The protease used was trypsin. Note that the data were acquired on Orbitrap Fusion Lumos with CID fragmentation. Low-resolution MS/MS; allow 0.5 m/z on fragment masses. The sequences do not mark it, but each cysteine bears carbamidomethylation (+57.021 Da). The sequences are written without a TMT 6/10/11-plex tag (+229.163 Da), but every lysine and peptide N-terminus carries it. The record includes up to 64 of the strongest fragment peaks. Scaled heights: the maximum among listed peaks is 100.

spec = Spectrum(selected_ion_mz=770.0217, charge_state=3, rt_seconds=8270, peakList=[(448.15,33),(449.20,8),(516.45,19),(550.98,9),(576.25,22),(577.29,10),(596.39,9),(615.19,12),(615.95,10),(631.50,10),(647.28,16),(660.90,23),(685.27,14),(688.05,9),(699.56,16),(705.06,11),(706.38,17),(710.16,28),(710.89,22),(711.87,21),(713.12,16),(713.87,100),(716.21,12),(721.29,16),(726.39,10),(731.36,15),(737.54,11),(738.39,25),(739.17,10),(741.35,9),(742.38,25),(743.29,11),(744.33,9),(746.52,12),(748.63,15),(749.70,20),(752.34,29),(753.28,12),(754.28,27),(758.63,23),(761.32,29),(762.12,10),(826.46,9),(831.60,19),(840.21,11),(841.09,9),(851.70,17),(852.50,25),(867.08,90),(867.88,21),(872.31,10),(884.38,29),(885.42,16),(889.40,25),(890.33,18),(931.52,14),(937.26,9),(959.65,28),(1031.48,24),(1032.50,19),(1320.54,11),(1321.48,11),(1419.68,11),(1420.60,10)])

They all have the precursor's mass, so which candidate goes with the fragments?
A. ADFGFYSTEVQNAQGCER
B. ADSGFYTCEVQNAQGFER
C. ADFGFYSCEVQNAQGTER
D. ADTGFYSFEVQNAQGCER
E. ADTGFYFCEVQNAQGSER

E, i.e. ADTGFYFCEVQNAQGSER. Ion types: b and y; matched: 0 for A, 0 for B, 1 for C, 4 for D and 12 for E.

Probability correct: 99%
Fragment assignments: 448.15 y4, 449.20 y4 13C, 576.25 y5, 577.29 y5 13C, 647.28 y6, 660.90 b9++, 713.12 y12++, 721.29 b5, 761.32 y7, 831.60 b12++, 867.08 b13++, 884.38 b6, 885.42 b6 13C, 889.40 y8, 890.33 y8 13C, 959.65 b15++, 1031.48 b7, 1032.50 b7 13C, 1320.54 b9, 1321.48 b9 13C, 1419.68 b10, 1420.60 b10 13C